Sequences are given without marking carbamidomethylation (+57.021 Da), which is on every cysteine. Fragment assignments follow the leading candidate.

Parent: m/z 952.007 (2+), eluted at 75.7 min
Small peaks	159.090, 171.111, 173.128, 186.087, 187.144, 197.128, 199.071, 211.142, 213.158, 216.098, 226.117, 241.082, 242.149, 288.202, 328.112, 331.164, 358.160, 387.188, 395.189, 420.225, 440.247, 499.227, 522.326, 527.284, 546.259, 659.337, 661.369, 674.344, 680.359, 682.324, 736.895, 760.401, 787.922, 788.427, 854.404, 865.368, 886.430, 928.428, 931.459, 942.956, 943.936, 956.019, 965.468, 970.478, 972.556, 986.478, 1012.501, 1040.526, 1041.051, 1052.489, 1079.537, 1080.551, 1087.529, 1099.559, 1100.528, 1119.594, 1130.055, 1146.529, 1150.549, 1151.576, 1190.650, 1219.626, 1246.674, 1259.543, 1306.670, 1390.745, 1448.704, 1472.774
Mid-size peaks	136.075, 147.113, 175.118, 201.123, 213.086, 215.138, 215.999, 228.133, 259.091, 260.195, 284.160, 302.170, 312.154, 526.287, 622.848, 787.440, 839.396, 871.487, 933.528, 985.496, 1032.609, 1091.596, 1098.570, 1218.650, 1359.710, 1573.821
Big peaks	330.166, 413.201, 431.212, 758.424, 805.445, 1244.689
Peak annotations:
| m/z | ion |
|---|---|
| 147.113 | y1 |
| 260.195 | y2 |
| 522.326 | y4 |
| 805.445 | y7 |
| 933.528 | y8 |
| 1032.609 | y9 |
| 1244.689 | y11 |
| 622.848 | y11++ |
| 1359.710 | y12 |
| 680.359 | y12++ |
| 1472.774 | y13 |
| 736.895 | y13++ |
| 1573.821 | y14 |
| 787.440 | y14++ |
| 330.166 | b3 |
| 431.212 | b4 |
| 659.337 | b6 |
| 970.478 | b9 |
| 1098.570 | b10 |
| 788.427 | y7-NH3 |
| 199.071 | b2-H2O |
| 312.154 | b3-H2O |
| 413.201 | b4-H2O |
| 526.287 | b5-H2O |
| 1080.551 | b10-H2O |
| 302.170 | a3 |
| 173.128 | int. SI-CO |
| 187.144 | int. IT-CO |
| 197.128 | int. IT-H2O |
| 201.123 | int. SI |
| 213.086 | int. DP |
| 213.158 | int. VI |
| 215.138 | int. IT |
| 328.112 | int. DPD |
| 440.247 | int. PDVK |
| 546.259 | int. PGEYV |
| 136.075 | imm Y |
Peptide candidates:
  (ac)-SSITIDPDVKPGEYVIK - confident, 99%
Modifications: acetylation on the N-terminus | Calculated monoisotopic mass: 1901.9986 Da | Intensity explained: 56% | Bond coverage: 10 of 16 | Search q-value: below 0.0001 | From protein: FRY like transcription coactivator (Fryl, F8VQ05) | Position in protein: 2-18 | Taxon: Mus musculus | Measured neutral mass: 1901.999 Da | Order not fixed by the main ion series: S1-I3, P7-D8, P11-E13, Y14-V15

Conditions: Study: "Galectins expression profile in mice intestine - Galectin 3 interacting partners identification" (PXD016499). The biological source of the sample is Mus musculus. The sample: strain: C57BL/6; material: jejunum enterocytes. The digesting enzyme was trypsin. Method used for fragmentation: HCD.